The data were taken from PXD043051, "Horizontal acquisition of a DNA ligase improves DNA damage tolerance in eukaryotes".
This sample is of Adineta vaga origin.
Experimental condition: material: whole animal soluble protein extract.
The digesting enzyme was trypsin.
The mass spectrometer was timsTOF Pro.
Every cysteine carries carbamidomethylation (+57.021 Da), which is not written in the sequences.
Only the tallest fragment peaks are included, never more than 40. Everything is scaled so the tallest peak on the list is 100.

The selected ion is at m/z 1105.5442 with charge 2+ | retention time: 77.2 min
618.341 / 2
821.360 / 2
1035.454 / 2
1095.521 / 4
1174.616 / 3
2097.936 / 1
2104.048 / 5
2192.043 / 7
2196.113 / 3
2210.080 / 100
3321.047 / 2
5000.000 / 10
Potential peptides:
- YNNWDKVDPAELFAGETLK - 0.60
Measured neutral mass: 2209.074 Da
Peak annotations: prec = 2210.080, y6 = 618.341, b8 = 1035.454, b6 = 821.360